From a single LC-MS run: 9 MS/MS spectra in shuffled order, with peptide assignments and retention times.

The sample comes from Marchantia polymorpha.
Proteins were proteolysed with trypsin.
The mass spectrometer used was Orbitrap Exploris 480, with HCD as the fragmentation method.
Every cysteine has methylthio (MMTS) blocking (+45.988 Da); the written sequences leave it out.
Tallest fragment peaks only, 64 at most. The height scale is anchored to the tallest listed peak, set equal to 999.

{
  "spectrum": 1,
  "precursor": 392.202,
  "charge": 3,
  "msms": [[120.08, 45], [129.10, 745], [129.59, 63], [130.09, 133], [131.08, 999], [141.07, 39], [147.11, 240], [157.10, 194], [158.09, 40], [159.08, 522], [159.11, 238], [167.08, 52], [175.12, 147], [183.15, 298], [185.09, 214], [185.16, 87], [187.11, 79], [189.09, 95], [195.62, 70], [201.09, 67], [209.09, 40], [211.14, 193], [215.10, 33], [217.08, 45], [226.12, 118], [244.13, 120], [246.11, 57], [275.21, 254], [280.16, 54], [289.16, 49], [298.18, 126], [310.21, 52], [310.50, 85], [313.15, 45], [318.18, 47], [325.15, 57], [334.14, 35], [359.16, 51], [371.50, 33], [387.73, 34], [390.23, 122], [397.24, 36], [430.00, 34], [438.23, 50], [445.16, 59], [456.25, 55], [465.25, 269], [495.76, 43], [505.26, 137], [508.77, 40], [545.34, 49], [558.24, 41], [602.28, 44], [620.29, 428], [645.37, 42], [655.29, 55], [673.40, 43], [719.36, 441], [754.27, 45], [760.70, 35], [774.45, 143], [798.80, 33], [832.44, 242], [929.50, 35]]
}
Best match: SASPLVDDDKK 0.99
Annotated peaks:
129.10: y1-H2O
129.59: y2-NH3 2+
130.09: y1-NH3
131.08: a2
141.07: b2-H2O
147.11: y1
157.10: internal SP-CO
159.08: b2
167.08: internal SP-H2O
183.15: internal PL-CO
185.09: internal SP
187.11: y3-NH3 2+
195.62: y3 2+
211.14: internal PL
215.10: internal VD
244.13: y4-H2O 2+
246.11: b3
275.21: y2
280.16: internal SPL-H2O
298.18: internal SPL
310.21: internal PLV
310.50: y8 3+
325.15: b4-H2O
359.16: internal DDK
390.23: y3
397.24: internal SPLV
438.23: b5-H2O
445.16: internal VDDD
456.25: b5
465.25: y8 2+
505.26: y4
508.77: y9 2+
602.28: y5-H2O
620.29: y5
655.29: internal PLVDDD
719.36: y6
832.44: y7
929.50: y8
Eluted at 23.5 min

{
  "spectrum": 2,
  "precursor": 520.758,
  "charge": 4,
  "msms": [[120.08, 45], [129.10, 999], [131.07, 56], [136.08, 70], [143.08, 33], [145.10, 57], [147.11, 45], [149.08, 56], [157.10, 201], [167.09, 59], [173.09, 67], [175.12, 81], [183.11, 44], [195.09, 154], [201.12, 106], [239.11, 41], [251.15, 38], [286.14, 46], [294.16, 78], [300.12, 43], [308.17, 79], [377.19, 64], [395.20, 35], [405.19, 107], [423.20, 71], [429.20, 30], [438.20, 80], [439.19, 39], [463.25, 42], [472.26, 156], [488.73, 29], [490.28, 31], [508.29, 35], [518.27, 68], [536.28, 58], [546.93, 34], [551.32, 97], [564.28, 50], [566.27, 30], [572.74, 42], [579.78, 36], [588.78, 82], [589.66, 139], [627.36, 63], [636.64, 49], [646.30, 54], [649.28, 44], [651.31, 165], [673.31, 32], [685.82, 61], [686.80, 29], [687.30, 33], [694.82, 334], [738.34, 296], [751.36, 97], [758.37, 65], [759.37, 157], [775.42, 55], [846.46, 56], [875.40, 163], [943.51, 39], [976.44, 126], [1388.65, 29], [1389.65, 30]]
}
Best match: GVEVGHLPDSITHSSSSQSR 0.99
Annotated peaks:
129.10: a2
157.10: b2
167.09: internal GH-CO
175.12: y1
183.11: internal SI-H2O
195.09: internal GH
201.12: internal SI
239.11: internal TH
251.15: internal HL
286.14: b3
294.16: internal VGH
300.12: internal PDS
308.17: internal GHL
423.20: internal EVGH
429.20: y8-H2O 2+
438.20: y8 2+
488.73: y9 2+
546.93: y15 3+
564.28: y5
579.78: y11-H2O 2+
588.78: y11 2+
646.30: y12 2+
651.31: y6
685.82: y13-H2O 2+
694.82: y13 2+
738.34: y7
751.36: y14 2+
875.40: y8
976.44: y9
1388.65: y13
1389.65: y13 isotope
Eluted at 50.9 min

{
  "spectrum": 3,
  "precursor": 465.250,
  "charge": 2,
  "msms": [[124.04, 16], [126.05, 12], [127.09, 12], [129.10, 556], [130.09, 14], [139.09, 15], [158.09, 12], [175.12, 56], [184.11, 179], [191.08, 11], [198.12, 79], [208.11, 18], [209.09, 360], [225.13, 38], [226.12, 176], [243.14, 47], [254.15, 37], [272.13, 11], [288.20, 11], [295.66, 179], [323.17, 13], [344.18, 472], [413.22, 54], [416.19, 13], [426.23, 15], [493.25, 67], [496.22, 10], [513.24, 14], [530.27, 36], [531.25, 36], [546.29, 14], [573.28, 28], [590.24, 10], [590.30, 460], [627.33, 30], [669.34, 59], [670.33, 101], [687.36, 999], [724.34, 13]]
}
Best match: NKPPGFNR 0.99
Annotated peaks:
158.09: y1-NH3
175.12: y1
225.13: b2-H2O
226.12: b2-NH3
243.14: b2
272.13: y2-NH3
295.66: y5 2+
323.17: b3-NH3
344.18: y6 2+
416.19: internal PGFN
493.25: y4
513.24: internal PPGFN
573.28: y5-NH3
590.30: y5
670.33: y6-NH3
687.36: y6
Eluted at 20.2 min

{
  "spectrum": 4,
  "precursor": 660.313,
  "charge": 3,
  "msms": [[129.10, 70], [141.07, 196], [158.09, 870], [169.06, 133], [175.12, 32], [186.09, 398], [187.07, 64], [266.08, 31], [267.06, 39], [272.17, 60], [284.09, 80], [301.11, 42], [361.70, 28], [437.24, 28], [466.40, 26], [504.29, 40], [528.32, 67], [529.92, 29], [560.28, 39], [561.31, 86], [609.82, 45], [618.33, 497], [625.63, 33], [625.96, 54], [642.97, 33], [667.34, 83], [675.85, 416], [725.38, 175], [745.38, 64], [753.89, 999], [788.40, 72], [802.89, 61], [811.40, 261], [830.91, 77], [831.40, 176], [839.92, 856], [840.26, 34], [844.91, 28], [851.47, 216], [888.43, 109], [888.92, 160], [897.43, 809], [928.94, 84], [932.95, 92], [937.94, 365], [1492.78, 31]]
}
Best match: NADGN[Deamidated]GVDNNRPPEQKPR 0.99
Annotated peaks:
158.09: a2
169.06: b2-NH3
175.12: y1
186.09: b2
187.07: internal AD
272.17: y2
284.09: b3-NH3
301.11: b3
504.29: y8 2+
528.32: y4
560.28: y15 3+
561.31: y9 2+
609.82: y10-NH3 2+
618.33: y10 2+
667.34: y11-NH3 2+
675.85: y11 2+
725.38: y12 2+
745.38: y13-NH3 2+
753.89: y13 2+
802.89: y14-NH3 2+
811.40: y14 2+
830.91: y15-H2O 2+
831.40: y15-NH3 2+
839.92: y15 2+
851.47: y7
888.43: y16-H2O 2+
888.92: y16-NH3 2+
897.43: y16 2+
932.95: y17 2+
Eluted at 21.0 min

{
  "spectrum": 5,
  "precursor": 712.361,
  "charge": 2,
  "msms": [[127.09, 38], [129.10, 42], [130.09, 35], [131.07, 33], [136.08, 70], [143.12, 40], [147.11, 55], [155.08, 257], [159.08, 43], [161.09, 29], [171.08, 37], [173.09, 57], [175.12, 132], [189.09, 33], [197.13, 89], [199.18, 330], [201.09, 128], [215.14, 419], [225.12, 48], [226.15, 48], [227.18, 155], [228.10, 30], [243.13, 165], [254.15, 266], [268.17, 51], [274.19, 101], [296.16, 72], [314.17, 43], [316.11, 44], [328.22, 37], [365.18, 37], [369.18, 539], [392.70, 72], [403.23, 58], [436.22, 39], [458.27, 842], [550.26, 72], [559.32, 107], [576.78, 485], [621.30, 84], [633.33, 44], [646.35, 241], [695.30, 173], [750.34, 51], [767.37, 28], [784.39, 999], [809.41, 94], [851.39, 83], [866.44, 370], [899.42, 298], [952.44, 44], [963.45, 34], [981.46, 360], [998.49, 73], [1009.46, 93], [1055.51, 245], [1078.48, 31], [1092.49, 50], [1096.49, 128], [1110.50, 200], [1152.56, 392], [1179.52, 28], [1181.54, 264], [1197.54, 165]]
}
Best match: ASLPGVDPNDPSVR 0.99
Annotated peaks:
127.09: internal PG-CO
155.08: internal PG
159.08: b2
175.12: y1
254.15: b3-H2O
268.17: internal LPG
274.19: y2
369.18: internal PGVD
392.70: y7 2+
458.27: y4
576.78: y11 2+
633.33: y12 2+
767.37: y7-NH3
784.39: y7
899.42: y8
981.46: y9-NH3
998.49: y9
1055.51: y10
1152.56: y11
Eluted at 61.9 min

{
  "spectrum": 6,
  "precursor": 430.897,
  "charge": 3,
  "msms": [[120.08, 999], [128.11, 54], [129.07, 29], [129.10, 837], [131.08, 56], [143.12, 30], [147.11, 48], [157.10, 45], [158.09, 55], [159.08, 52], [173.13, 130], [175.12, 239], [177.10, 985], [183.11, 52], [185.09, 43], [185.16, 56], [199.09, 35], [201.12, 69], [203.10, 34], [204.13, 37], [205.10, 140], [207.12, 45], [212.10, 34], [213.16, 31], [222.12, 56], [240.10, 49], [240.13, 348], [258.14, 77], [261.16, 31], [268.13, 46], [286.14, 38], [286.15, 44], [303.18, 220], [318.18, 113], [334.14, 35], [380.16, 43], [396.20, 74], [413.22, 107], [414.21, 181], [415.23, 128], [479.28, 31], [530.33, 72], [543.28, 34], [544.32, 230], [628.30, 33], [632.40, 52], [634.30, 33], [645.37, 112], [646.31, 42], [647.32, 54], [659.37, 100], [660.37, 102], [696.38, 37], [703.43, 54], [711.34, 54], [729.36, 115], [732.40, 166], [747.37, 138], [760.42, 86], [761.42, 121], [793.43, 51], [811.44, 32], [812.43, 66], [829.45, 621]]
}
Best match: GFEKPSTIQQR 0.99
Annotated peaks:
120.08: Imm-F
157.10: internal PS-CO
158.09: y1-NH3
175.12: y1
177.10: a2
185.09: internal PS
205.10: b2
240.13: internal EK-H2O
258.14: internal EK
286.14: internal PST
286.15: y2-NH3
303.18: y2
334.14: b3
413.22: y3-H2O
414.21: y3-NH3
415.23: y7 2+
479.28: y8 2+
544.32: y4
645.37: y5
729.36: b7-H2O
732.40: y6
747.37: b7
811.44: y7-H2O
812.43: y7-NH3
829.45: y7
Eluted at 32.2 min

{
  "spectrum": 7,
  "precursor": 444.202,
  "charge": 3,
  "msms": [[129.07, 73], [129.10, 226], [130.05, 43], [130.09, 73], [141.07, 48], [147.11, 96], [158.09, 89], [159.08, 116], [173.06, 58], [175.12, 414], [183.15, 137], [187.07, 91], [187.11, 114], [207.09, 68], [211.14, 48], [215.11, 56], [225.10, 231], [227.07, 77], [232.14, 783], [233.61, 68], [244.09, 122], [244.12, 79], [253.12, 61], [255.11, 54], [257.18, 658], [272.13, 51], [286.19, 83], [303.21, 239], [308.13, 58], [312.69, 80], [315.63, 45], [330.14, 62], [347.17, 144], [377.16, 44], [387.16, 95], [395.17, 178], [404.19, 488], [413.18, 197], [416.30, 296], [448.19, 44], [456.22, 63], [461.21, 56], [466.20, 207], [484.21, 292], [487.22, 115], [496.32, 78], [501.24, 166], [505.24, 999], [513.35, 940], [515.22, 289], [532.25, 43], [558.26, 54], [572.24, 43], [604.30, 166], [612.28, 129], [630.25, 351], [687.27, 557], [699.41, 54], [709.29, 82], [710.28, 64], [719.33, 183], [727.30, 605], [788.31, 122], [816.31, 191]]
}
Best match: HSTSAQDVTGN[Deamidated]GR 0.99
Annotated peaks:
141.07: internal SA-H2O
158.09: y1-NH3
159.08: internal SA
173.06: internal GN[Deamidated]
175.12: y1
207.09: b2-H2O
215.11: y2-NH3
225.10: b2
232.14: y2
233.61: b5-H2O 2+
244.09: internal QD
244.12: y5-H2O 2+
253.12: y5 2+
308.13: b3-H2O
330.14: y3-NH3
347.17: y3
387.16: y4-NH3
395.17: b4-H2O
404.19: y4
413.18: b4
456.22: a5
466.20: b5-H2O
484.21: b5
487.22: y5-H2O
505.24: y5
604.30: y6
612.28: b6
709.29: b7-H2O
710.28: b7-NH3
719.33: y7
727.30: b7
Eluted at 17.8 min

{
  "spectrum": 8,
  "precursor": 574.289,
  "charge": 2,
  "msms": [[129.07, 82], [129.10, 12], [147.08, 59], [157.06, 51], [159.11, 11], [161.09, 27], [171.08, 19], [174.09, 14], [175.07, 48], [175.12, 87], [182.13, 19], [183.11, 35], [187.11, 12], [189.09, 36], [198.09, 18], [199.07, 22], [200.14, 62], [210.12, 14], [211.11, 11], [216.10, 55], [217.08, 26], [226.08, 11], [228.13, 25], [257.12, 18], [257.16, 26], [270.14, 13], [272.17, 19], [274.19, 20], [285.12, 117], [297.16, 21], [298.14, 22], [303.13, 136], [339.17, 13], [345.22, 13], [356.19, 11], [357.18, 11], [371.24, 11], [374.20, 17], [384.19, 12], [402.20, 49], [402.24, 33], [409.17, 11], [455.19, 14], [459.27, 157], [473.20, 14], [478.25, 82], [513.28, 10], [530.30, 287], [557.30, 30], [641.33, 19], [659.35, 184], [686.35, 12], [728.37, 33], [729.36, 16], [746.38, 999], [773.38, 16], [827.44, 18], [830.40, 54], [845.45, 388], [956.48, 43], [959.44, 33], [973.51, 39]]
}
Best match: SSQVSEAGGAVR 0.99
Annotated peaks:
129.07: internal AG
147.08: a2
157.06: b2-H2O
159.11: internal VS-CO
175.07: b2
175.12: y1
187.11: internal VS
189.09: internal SE-CO
198.09: internal SQ-H2O
199.07: internal SE-H2O
200.14: internal QV-CO
216.10: internal SQ
217.08: internal SE
228.13: internal QV
257.12: internal AGGA
257.16: y2-NH3
274.19: y2
285.12: b3-H2O
303.13: b3
345.22: y3
374.20: a4
384.19: b4-H2O
402.20: b4
402.24: y4
459.27: y5
478.25: y10-H2O 2+
513.28: y6-NH3
530.30: y6
641.33: y7-H2O
659.35: y7
728.37: y8-H2O
729.36: y8-NH3
746.38: y8
827.44: y9-H2O
845.45: y9
956.48: y10-NH3
973.51: y10
Eluted at 26.2 min

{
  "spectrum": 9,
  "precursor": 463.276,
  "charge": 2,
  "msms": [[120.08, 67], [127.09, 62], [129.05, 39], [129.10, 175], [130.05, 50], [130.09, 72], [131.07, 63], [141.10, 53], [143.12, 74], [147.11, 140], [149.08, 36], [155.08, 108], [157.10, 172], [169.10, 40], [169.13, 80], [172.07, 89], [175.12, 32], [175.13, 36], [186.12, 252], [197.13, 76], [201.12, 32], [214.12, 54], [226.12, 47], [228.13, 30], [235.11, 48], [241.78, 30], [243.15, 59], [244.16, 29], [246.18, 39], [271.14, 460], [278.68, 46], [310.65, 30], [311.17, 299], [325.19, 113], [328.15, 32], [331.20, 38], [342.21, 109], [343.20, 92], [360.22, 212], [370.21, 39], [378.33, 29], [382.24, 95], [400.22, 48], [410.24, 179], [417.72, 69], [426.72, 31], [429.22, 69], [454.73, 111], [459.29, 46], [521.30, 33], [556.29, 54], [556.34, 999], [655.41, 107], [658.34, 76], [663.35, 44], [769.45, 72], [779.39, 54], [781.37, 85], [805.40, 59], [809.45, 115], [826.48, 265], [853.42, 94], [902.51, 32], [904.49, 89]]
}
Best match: VGNVPVNVK 0.99
Annotated peaks:
129.10: a2
130.09: y1-NH3
147.11: y1
157.10: b2
169.13: internal VP-CO
172.07: internal GN
186.12: internal NV-CO
197.13: internal VP
214.12: internal NV
243.15: a3
246.18: y2
271.14: b3
278.68: y5 2+
311.17: internal NVP
342.21: y3-H2O
343.20: y3-NH3
360.22: y3
370.21: b4
410.24: internal NVPV
459.29: y4
556.34: y5
655.41: y6
663.35: b7-NH3
769.45: y7
809.45: y8-NH3
826.48: y8
Eluted at 38.6 min